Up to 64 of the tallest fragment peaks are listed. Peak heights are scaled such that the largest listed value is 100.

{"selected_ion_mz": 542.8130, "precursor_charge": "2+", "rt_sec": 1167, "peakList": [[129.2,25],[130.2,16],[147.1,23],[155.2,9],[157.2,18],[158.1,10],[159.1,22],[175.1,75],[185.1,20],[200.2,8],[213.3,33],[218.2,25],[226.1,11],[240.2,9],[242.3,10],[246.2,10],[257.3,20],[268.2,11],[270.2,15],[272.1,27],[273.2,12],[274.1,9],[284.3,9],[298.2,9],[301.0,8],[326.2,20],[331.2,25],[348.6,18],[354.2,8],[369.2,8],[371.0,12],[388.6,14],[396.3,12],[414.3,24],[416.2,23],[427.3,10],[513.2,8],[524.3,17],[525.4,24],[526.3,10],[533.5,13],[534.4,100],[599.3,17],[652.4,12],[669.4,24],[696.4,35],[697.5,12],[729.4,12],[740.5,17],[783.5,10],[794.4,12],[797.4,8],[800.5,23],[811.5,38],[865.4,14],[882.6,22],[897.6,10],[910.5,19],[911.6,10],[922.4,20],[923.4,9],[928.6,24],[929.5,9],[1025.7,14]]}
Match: RQAALEAAVR
Match probability: 99%
Lower-ranked matches: none found
Theoretical neutral mass: 1083.6149 Da; Error: -3.2 ppm; Share of listed intensity explained: 32%; Backbone bonds with an ion: 8 of 9; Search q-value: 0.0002; Protein's organism: Homo sapiens; Neutral mass: 1083.611 Da
Peak annotations: 175.1 y1 +R, 416.2 y4 +AAV, 729.4 y7 +ALE, 800.5 y8 +A, 928.6 y9 +Q, 427.3 b4, 669.4 b6 +LE, 740.5 b7 +A, 811.5 b8 +A, 910.5 b9 +V, 157.2 y1-18, 268.2 b2-17, 652.4 b6-17, 129.2 a1, 257.3 a2, 911.6 b9 M+1, 929.5 y9 M+1

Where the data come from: Source species: Homo sapiens. Sample details: run type: fraction series; strain: HCCLM3; material: cultured cells; health: hepatocellular carcinoma; medium: DMEM with 10% fetal bovine serum; extract: whole-cell lysate tryptic peptides, high-pH reversed-phase fractionated; fraction: 3. Protease: trypsin. The instrument in this experiment was Q Exactive HF; ions were fragmented by HCD. The fragment scans are low resolution (about ±0.5 m/z).